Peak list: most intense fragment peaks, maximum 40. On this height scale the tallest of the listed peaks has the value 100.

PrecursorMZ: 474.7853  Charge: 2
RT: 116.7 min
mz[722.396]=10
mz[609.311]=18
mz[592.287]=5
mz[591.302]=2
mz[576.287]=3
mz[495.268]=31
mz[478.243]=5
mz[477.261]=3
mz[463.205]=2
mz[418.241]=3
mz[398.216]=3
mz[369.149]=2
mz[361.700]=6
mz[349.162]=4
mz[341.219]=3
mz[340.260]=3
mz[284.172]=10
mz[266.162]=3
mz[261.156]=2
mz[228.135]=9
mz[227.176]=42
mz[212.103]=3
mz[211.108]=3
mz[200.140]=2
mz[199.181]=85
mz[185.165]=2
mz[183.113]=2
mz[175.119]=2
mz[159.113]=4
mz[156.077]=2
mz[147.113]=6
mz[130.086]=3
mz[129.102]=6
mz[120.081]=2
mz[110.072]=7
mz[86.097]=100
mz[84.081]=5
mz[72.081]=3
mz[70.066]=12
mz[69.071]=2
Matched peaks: 147.113: y1 +K, 284.172: y2 +H, 398.216: y3 +N, 495.268: y4 +P, 609.311: y5 +N, 722.396: y6 +I, 361.700: y6²⁺, 418.241: y7²⁺ +L, 227.176: b2 +LL, 340.260: b3 +I, 129.102: y1-H2O, 130.086: y1-NH3, 266.162: y2-H2O, 477.261: y4-H2O, 478.243: y4-NH3, 592.287: y5-NH3, 199.181: a2, 200.140: int. IN-CO, 212.103: int. NP, 228.135: int. IN, 341.219: int. LIN, 349.162: int. PNH, 463.205: int. NPNH, 70.066: P immonium, 84.081: K-NH3 immonium, 86.097: L/I immonium, 110.072: H immonium
Candidates, best first:
1. LLINPNHK, probability 0.99
Mods: none
Formula: C43H73N13O11
Precursor mass error: +0.8 ppm
Explained intensity: 93%
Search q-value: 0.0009
Protein match: Methyl-accepting chemotaxis protein (TlpA) (A0A6F8EBP9)
Taxon: Helicobacter pylori
Neutral mass: 947.556 Da

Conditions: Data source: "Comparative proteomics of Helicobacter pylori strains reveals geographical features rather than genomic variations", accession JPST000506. Protease: trypsin.